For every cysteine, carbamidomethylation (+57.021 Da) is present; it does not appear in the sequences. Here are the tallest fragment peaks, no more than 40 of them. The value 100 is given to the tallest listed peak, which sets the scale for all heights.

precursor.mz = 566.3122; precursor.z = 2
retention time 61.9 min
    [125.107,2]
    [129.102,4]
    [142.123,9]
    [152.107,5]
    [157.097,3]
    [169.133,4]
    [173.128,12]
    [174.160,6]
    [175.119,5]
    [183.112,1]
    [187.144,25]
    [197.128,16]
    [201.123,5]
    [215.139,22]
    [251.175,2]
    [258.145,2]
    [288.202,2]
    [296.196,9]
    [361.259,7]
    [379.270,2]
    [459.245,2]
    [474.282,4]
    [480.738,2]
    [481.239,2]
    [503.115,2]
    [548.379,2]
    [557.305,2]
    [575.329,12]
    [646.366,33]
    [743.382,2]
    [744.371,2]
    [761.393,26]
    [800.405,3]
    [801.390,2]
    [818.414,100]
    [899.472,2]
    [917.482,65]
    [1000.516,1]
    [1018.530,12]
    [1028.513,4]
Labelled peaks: 129.102 [int VG-CO], 157.097 [int VG], 173.128 [int TV-CO], 175.119 [y1], 183.112 [int TV-H2O], 187.144 [a2], 197.128 [b2-H2O], 201.123 [int TV], 215.139 [b2], 258.145 [int TVG], 288.202 [y2], 296.196 [b3-H2O], 459.245 [y8 2+], 474.282 [y3], 557.305 [parent-H2O 2+], 575.329 [y4], 646.366 [y5], 743.382 [y6-H2O], 744.371 [y6-NH3], 761.393 [y6], 800.405 [y7-H2O], 801.390 [y7-NH3], 818.414 [y7], 899.472 [y8-H2O], 917.482 [y8], 1000.516 [y9-H2O], 1018.530 [y9]
Peptide: LTVGN[Deamidated]ATWLR
Certainty: 0.99
Could also be: none
Calculated monoisotopic mass: 1130.6084 Da; Error: +1.3 ppm; Share of listed intensity explained: 88%; Backbone bonds with an ion: 9 of 9; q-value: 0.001; Measured neutral mass: 1130.610 Da; Order not shown by the fragments: none

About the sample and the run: Experimental condition: organism: Lactiplantibacillus plantarum; strain: PCM 2675; material: extracellular vesicles; medium: MRS agar. The sample was digested using trypsin. Recorded on Q Exactive HF.